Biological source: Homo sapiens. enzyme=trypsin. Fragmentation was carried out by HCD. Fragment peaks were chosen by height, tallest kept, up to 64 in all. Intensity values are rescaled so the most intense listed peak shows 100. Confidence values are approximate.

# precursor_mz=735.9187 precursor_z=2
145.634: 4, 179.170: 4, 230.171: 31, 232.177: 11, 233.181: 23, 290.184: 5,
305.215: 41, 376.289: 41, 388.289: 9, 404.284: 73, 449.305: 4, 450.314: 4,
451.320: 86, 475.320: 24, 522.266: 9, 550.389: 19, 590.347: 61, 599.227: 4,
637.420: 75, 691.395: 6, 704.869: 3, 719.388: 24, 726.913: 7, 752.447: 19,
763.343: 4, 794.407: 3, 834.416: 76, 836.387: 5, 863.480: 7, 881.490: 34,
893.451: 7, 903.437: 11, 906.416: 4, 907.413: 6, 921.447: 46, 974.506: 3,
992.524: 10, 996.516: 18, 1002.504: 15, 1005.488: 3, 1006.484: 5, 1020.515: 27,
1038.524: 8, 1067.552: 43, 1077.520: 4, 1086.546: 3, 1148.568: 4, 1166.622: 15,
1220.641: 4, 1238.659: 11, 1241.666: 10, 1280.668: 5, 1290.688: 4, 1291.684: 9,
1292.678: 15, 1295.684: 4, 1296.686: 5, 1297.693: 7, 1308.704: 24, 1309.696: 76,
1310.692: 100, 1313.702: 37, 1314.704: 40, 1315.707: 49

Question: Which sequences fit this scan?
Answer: [TMTpro]-VADEDSVK[TMTpro] 0.99

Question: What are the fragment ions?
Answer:
451.32: y1
550.39: y2
637.42: y3
752.45: y4
881.49: y5
996.52: y6
1067.55: y7
404.28: b1
475.32: b2
590.35: b3
719.39: b4
834.42: b5
921.45: b6
1020.52: b7
863.48: y5-H2O
903.44: b6-H2O
1002.50: b7-H2O
376.29: a1
691.40: a4
893.45: a6
992.52: a7
726.91: p-H2O^2+
305.22: cleaved tag

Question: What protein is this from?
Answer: Terminal nucleotidyltransferase 4B (TENT4B, Q8NDF8), residues 203 to 210.